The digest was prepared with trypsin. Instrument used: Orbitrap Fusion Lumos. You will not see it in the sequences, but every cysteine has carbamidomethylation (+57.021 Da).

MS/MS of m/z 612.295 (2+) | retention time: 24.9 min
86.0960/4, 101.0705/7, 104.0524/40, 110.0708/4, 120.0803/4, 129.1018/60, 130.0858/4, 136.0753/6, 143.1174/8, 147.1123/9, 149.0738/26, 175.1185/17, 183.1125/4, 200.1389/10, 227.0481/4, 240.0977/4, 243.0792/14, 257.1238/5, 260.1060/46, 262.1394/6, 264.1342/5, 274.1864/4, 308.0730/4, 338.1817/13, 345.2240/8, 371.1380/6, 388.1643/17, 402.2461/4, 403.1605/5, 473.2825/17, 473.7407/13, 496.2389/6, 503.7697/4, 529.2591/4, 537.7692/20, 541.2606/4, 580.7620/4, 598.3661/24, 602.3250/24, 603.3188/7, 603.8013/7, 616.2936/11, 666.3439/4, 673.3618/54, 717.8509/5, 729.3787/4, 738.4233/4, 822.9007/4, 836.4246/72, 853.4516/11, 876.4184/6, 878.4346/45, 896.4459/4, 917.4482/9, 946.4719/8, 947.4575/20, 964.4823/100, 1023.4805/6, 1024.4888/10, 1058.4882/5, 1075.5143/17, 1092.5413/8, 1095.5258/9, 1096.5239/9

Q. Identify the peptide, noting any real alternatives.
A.
* MQQYAEQAVR [very high]

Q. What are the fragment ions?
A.
y8	964.4823
y7	836.4246
y6	673.3618
b2	260.1060
M immonium	104.0524
y5	602.3250
y8-17	947.4575
y9-18(2+)	537.7692
y1	175.1185
b3	388.1643
y9-17	1075.5143
y4	473.2825
b2-17	243.0792
y8-18(2+)	473.7407
y8-18	946.4719
y9	1092.5413
y3	345.2240
Q immonium	101.0705
Y immonium	136.0753
b3-17	371.1380
int. QQ	257.1238
y2	274.1864

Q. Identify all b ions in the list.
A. b2 and b3.

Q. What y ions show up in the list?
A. y1, y2, y3, y4, y5, y6, y7, y8 and y9.

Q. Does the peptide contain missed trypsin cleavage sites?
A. No site was missed.